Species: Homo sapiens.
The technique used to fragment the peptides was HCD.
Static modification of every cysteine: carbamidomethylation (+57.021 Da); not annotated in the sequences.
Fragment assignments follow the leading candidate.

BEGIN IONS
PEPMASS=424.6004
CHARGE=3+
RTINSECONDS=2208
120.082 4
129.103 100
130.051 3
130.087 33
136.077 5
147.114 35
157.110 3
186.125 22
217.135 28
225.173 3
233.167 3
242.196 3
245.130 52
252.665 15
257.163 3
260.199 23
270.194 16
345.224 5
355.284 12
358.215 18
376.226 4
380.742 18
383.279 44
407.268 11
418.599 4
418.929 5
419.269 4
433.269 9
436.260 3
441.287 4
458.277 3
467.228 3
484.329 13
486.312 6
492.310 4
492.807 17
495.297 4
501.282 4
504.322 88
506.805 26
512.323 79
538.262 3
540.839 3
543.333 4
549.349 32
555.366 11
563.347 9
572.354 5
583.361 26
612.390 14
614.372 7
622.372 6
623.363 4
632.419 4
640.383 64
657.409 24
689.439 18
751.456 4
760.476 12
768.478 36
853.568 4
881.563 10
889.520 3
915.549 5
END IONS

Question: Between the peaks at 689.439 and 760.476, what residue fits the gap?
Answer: Here the gap is 71.037, a match for alanine (A) with its residue mass of 71.037.

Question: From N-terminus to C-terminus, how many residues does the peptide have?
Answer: Residues: 11.

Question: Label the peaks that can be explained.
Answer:
m/z 120.082: F immonium
m/z 129.103: y1-18
m/z 130.087: y1-17
m/z 147.114: y1
m/z 186.125: internal GK
m/z 217.135: internal PF-28
m/z 242.196: a2
m/z 245.130: internal PF
m/z 252.665: y4^2
m/z 257.163: internal AGK
m/z 260.199: y2
m/z 270.194: b2
m/z 345.224: y6^2
m/z 355.284: a3
m/z 358.215: internal PFI
m/z 376.226: b7-17^2
m/z 380.742: y7^2
m/z 383.279: b3
m/z 407.268: y3
m/z 418.599: precursor-18^3
m/z 418.929: precursor-17^3
m/z 433.269: b8^2
m/z 436.260: y8-18^2
m/z 484.329: a4
m/z 486.312: y4-18
m/z 495.297: b4-17
m/z 504.322: y4
m/z 506.805: b9^2
m/z 512.323: b4
m/z 549.349: y10-18^2
m/z 555.366: a5
m/z 563.347: b10^2
m/z 583.361: b5
m/z 612.390: a6
m/z 622.372: b6-18
m/z 632.419: y5
m/z 640.383: b6
m/z 689.439: y6
m/z 751.456: b7-17
m/z 760.476: y7
m/z 768.478: b7
m/z 889.520: y8

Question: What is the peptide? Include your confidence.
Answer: RLLEAGKPFIK, probability 99%

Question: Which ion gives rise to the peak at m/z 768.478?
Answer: Assignment for m/z 768.478: b7, i.e. the first 7 residues (RLLEAGK), charge 1+.

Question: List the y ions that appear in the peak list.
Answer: y1, y2, y3, y4, y5, y6, y7 and y8.